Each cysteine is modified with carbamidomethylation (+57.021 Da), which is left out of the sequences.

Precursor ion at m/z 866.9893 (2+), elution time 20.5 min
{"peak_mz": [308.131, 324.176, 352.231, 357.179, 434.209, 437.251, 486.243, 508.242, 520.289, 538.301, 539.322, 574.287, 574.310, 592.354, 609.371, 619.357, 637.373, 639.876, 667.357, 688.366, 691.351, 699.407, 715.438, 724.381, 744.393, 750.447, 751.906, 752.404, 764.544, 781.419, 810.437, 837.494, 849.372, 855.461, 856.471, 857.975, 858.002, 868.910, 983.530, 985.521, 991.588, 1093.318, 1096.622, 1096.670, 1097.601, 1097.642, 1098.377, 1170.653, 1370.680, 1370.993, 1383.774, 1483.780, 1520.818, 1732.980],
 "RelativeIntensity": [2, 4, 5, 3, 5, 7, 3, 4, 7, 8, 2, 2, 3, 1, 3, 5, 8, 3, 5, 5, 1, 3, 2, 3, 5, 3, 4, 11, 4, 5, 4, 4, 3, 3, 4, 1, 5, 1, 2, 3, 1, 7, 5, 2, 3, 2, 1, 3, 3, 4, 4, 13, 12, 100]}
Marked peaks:
437.251 b_4
520.289 b_5-H2O
538.301 b_5
609.371 a_6
619.357 b_6-H2O
637.373 b_6
667.357 y_6-H2O
724.381 y_7-H2O
750.447 b_7
751.906 y_14-H2O 2+
752.404 y_14-NH3 2+
810.437 y_15 2+
855.461 y_8
857.975 precursor-H2O 2+
983.530 y_9
991.588 b_9
1096.622 y_10
1383.774 y_13
1520.818 y_14
1732.980 precursor
Possible sequences:
1) LVHSTVIQLGNSLSHK (almost certain)
Molecular formula: C76H129N23O23 | Monoisotopic mass: 1731.9632 Da | Mass error: +0.5 ppm | Matched intensity: 62% | Bonds covered: 9 of 15 | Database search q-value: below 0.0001 | Taxon: Mus musculus | Order not fixed by the main ion series: G10-K16

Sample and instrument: The sample comes from Mus musculus. Sample conditions: material: bone marrow myeloma cells; treatment: immunoprecipitation with anti-YBX1 antibody; extract: YBX1 immunoprecipitate, in-gel trypsin digest. The peptides result from digestion with trypsin. The instrument was Q Exactive HF, and the fragmentation method was CID.